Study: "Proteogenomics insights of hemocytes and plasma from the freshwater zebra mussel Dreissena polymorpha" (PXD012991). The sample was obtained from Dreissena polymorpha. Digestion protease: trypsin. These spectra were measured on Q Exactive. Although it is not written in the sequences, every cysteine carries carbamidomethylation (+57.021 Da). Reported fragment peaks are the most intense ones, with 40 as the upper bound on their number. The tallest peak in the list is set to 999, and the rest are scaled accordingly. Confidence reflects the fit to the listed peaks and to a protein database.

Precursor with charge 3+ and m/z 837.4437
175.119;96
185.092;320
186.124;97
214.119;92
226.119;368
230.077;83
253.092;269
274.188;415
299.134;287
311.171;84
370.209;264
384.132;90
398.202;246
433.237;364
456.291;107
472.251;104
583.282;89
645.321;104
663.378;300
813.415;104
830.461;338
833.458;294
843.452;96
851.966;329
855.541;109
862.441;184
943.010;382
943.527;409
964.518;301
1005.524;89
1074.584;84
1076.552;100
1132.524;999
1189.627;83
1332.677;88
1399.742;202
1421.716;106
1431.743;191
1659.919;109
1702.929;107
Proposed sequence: SPNVGQPQPSPAK(carb)RPLPAPDTGQK, probability 35%
Neutral mass: 2509.309 Da
Identified fragments: 185.092 is b2 | 299.134 is b3 | 311.171 is int(PNV) | 370.209 is a4 | 398.202 is b4 | 433.237 is y4 | 583.282 is b6 | 645.321 is y6 | 813.415 is y8 | 843.452 is y16-NH3++ | 851.966 is y16++ | 964.518 is y18++ | 1005.524 is y10-H2O | 1702.929 is y16